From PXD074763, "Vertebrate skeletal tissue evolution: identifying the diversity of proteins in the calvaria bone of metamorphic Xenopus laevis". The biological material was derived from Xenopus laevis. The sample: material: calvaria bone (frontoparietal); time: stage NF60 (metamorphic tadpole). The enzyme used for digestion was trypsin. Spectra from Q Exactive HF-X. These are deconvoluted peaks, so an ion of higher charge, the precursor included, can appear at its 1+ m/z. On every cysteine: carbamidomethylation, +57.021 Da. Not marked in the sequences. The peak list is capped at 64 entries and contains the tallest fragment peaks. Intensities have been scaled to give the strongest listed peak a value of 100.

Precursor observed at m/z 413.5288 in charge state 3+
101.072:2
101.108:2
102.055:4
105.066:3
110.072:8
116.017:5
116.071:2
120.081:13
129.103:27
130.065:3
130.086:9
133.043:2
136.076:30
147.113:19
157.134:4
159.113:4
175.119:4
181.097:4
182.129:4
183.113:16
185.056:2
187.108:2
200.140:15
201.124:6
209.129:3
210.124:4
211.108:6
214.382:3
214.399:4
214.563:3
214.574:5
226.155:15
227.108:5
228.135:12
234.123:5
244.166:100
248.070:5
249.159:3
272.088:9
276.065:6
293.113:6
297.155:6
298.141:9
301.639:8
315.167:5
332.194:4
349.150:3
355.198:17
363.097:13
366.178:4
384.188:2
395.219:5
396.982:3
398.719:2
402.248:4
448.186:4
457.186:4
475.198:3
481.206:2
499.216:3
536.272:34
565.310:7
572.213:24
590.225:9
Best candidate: QVSCDIYEPK [0.99]
Modifications: only the fixed ones | Elemental formula: C53H83N13O19S | Calculated monoisotopic mass: 1237.5649 Da | Backbone bonds with an ion: 8 of 9 | Observed mass: 1237.565 Da
Fragment assignments: 244.17 (y2), 536.27 (y4), 136.08 (imm(Y)), 129.10 (y1-18), 572.21 (b5-18), 147.11 (y1), 355.20 (y3-18), 226.16 (y2-18), 200.14 (a2), 363.10 (internal-SCD), 228.14 (b2), 590.23 (b5), 298.14 (b3-17), 130.09 (y1-17), 293.11 (internal-YE), 276.07 (internal-CD), 297.16 (b3-18), 211.11 (b2-17), 248.07 (internal-SC), 315.17 (b3), 210.12 (b2-18), 457.19 (b4-18), 102.06 (imm(E)), 475.20 (b4), 133.04 (imm(C(cam))), 101.11 (imm(K)), 101.07 (a1), 187.11 (y3^2+)